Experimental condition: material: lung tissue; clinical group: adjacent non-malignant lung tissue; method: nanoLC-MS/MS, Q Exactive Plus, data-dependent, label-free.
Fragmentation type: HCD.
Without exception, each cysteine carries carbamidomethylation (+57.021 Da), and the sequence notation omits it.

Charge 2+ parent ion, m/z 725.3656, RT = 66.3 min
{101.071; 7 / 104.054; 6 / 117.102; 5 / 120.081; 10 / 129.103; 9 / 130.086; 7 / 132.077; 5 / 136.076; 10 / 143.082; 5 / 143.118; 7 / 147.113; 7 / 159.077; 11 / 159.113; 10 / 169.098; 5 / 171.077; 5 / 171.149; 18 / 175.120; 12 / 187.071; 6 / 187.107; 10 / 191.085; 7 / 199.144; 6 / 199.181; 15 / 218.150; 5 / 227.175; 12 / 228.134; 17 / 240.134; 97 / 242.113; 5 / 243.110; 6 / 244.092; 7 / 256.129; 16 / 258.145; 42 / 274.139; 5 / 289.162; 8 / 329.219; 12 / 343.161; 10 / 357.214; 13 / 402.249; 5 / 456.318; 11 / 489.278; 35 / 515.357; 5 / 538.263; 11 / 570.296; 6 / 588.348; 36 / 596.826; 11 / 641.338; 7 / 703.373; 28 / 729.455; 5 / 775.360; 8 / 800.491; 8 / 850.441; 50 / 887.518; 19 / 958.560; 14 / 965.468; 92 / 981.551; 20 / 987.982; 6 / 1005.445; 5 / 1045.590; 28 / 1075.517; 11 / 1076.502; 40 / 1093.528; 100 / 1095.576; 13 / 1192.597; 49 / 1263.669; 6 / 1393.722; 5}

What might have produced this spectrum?
ASVVQDFDVSLNR
Match probability: 90%

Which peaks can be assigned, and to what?
101.071 is Imm-Q; 120.081 is Imm-F; 159.077 is b2; 159.113 is internal SV-CO; 169.098 is internal SV-H2O; 171.149 is internal VV-CO; 175.120 is y1; 187.107 is internal SV; 199.144 is internal VV; 228.134 is internal VQ; 240.134 is b3-H2O; 244.092 is internal QD; 258.145 is b3; 289.162 is y2; 329.219 is a4; 343.161 is internal VQD; 357.214 is b4; 402.249 is y3; 489.278 is y4; 538.263 is y9-H2O^2; 588.348 is y5; 703.373 is y6; 850.441 is y7; 965.468 is y8; 1075.517 is y9-H2O; 1076.502 is y9-NH3; 1093.528 is y9; 1192.597 is y10